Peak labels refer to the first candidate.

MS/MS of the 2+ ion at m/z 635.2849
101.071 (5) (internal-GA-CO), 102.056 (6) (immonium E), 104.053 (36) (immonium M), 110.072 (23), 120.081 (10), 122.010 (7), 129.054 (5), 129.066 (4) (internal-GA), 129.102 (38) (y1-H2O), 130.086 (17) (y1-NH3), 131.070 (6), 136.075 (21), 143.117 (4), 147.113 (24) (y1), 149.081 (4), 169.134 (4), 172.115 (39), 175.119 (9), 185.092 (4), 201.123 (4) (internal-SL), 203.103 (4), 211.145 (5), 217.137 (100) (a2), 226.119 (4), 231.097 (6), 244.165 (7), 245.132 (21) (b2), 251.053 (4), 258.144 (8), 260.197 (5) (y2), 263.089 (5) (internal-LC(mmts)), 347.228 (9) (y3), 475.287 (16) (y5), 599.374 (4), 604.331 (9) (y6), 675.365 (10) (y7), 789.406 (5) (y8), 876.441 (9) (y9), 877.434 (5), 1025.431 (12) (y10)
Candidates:
  MLC(mmts)SNAEGASLK (prob. 0.99)
PTMs: methylthio (MMTS) blocking on C3
Chemical formula: C50H88N14O18S3
Monoisotopic mass: 1268.5563 Da
Precursor mass error: -0.8 ppm
Matched intensity: 65%
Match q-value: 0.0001
Residues whose order the peaks leave open: M1-L2, G8-A9

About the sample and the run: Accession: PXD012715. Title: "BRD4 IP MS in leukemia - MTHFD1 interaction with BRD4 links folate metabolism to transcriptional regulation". The sample material stems from Homo sapiens. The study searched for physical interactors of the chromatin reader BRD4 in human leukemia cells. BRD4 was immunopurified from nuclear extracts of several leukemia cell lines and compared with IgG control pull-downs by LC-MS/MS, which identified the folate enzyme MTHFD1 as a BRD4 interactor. Conditions of this sample: strain: MV4-11; material: nuclear extract of leukemia cells; treatment: anti-BRD4 pull-down; extract: BRD4 immunopurification, on-bead digest. Proteins were digested with trypsin. These are HCD spectra acquired on Q Exactive.